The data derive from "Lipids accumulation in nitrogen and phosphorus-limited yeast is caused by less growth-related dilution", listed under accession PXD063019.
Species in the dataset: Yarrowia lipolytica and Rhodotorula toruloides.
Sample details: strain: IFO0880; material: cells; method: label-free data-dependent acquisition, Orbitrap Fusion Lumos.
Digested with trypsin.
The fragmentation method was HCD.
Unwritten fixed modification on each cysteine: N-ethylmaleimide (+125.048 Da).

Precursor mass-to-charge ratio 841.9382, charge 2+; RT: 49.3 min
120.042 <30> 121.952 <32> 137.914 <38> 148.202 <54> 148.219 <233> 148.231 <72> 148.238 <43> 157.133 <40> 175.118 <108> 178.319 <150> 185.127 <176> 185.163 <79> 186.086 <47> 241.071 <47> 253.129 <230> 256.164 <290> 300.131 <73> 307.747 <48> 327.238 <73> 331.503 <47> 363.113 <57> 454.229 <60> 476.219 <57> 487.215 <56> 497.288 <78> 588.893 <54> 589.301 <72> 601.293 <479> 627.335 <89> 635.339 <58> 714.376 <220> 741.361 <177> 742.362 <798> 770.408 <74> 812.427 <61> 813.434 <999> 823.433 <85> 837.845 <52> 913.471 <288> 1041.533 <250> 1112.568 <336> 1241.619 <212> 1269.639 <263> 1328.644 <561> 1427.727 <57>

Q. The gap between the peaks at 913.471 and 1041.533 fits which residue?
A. The two peaks differ by 128.062; this matches glutamine (Q), residue mass 128.059.

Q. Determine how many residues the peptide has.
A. The peptide has 16 residues.

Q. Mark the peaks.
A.
mz,ion
175.118,y1 +R
601.293,y5
714.376,y6 +L
913.471,y8 +AQ
1041.533,y9 +Q
1112.568,y10 +A
1241.619,y11 +E
1328.644,y12 +S
1427.727,y13 +V
185.127,b2 +LA
256.164,b3 +A
770.408,b8
487.215,y4-NH3
741.361,y14-NH3++
823.433,b9-H2O
157.133,a2

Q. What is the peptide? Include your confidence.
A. LAAVSEAQAQLPEAER
ID confidence: 0.99

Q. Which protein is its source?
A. CBF/Mak21 family-domain containing protein (AAT19DRAFT_12600, A0A2T0AGQ8, Rhodotorula toruloides), residues 783 to 798 (shared; other genes: 1).